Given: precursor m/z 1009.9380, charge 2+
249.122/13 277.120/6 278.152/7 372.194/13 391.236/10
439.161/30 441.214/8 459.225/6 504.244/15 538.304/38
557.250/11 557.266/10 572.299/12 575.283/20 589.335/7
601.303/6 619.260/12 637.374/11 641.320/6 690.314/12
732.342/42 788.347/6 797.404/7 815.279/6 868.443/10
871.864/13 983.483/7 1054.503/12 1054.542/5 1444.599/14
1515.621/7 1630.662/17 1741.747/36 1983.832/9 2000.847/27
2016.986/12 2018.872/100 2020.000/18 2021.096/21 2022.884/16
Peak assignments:
- 278.152: y2 +MK
- 391.236: y3 +L
- 538.304: y4 +F
- 637.374: y5 +V
- 797.404: y6 +C[+57.0215]
- 868.443: y7 +A
- 983.483: y8 +D
- 1054.503: y9 +A
- 1444.599: y12 +DDC[+57.0215]
- 1515.621: y13 +A
- 871.864: y15(2+) +LN
- 277.120: b2 +EF
- 504.244: b4 +LN
- 575.283: b5 +A
- 690.314: b6 +D
- 1741.747: b15
- 372.194: b3-H2O
- 557.266: b5-H2O
- 249.122: a2
- 2018.872: prec
Potential peptides:
#1 EFLNADDC[+57.0215]ADAC[+57.0215]VFLMK - secure
Modifications: carbamidomethylation on C8 and carbamidomethylation on C12; Formula: C86H131N21O29S3; Monoisotopic mass: 2017.8584 Da; Cleavages seen: 12 of 16; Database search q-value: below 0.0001; From protein: GDP-L-fucose synthase (fcl, A0A0H3C5H3); Residues: 225-241; Residues the ladder does not order: E1-F2, L3-N4, D7-C8, M16-K17

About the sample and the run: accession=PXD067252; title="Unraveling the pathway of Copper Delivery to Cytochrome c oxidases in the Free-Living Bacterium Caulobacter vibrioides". The sample is from Caulobacter vibrioides NA1000. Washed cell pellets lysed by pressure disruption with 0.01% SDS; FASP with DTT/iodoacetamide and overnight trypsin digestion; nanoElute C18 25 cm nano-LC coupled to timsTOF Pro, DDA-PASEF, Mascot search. The sample: strain: NA1000; material: whole cells. Digestion: trypsin. The mass spectrometer was timsTOF Pro.